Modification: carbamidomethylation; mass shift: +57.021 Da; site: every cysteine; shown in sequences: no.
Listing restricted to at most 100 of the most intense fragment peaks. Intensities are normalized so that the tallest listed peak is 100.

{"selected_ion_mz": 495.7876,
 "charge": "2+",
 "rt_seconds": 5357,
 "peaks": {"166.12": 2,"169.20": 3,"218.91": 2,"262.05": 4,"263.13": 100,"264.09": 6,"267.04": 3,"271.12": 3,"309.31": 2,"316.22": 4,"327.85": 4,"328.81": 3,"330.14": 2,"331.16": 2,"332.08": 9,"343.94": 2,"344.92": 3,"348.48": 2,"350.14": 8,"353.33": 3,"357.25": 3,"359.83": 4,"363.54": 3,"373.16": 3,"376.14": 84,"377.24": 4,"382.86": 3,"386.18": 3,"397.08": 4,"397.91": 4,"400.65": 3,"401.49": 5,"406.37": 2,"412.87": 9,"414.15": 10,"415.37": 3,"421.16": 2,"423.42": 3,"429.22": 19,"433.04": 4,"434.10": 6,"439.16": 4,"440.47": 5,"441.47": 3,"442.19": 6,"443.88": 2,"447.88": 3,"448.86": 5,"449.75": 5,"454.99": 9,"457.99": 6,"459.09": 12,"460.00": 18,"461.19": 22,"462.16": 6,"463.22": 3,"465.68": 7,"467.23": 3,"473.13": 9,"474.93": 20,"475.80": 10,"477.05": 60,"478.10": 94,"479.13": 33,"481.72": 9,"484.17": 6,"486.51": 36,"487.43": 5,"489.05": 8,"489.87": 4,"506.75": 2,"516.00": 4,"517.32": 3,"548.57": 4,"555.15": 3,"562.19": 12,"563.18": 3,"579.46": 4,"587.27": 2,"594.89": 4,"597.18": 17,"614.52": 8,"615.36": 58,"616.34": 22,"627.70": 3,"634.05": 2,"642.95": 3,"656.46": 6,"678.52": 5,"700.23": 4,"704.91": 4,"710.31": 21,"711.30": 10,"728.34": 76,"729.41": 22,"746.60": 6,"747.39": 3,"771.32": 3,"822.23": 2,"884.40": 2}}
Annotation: {"166.12": "y1", "263.13": "y2", "316.22": "b3", "376.14": "y3", "377.24": "y3 iso1", "429.22": "b4", "486.51": "precursor-18(2+)", "562.19": "y5", "563.18": "y5 iso1", "597.18": "b6-18", "615.36": "b6", "616.34": "b6 iso1", "710.31": "b7-18", "711.30": "b7-18 iso1", "728.34": "b7", "729.41": "b7 iso1"}
Interpretation: IMAISVIPF [very high, 98%]
Theoretical neutral mass: 989.5620 Da; Backbone bonds with an ion: 5 of 8; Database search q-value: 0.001; Measured neutral mass: 989.561 Da

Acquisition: Proteolysis was carried out with trypsin. For these spectra the fragmentation method was CID. Fragment m/z values are accurate only to about 0.5.